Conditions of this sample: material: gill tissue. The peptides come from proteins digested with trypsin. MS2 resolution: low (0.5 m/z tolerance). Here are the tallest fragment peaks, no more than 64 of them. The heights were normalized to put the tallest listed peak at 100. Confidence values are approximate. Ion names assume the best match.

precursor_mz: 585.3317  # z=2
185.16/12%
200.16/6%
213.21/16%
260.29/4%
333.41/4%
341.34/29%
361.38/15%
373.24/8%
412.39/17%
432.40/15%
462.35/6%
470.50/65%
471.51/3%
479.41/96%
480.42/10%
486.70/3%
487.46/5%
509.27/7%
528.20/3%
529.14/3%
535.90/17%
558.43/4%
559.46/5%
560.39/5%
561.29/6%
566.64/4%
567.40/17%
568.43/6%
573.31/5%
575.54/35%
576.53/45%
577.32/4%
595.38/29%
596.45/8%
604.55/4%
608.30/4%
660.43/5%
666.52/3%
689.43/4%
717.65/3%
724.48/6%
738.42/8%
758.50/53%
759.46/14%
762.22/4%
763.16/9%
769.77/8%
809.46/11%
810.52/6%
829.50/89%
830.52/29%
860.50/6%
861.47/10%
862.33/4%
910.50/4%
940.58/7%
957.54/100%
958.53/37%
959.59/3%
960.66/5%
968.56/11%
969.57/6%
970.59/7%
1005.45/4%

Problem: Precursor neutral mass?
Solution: 1168.649 Da = 2 × (m/z − 1.00728).

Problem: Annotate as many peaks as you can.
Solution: a2 at 185.16 | b2 at 213.21 | y2 at 260.29 | b3 at 341.34 | y3 at 361.38 | b4 at 412.39 | y4 at 432.40 | y8-H2O++ at 470.50 | y8++ at 479.41 | y9++ at 535.90 | b5-NH3 at 558.43 | b5 at 575.54 | prec-H2O++ at 576.53 | y5 at 595.38 | y5 13C at 596.45 | b6 at 738.42 | y6 at 758.50 | y6 13C at 759.46 | b7 at 809.46 | b7 13C at 810.52 | y7 at 829.50 | y7 13C at 830.52 | b8 at 910.50 | y8-NH3 at 940.58 | y8 at 957.54 | y8 13C at 958.53

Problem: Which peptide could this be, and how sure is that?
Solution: VLQAYYATIK [99%]

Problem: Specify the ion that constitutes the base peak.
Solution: At m/z 957.54: y8, corresponding to the last 8 residues (QAYYATIK), charge 1+.

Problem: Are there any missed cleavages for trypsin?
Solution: It has none.

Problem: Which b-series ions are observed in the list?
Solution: b2, b3, b4, b5, b6, b7 and b8.

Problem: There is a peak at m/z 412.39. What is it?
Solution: The ion observed at m/z 412.39 is b4. It represents the first 4 residues (VLQA), charge 1+.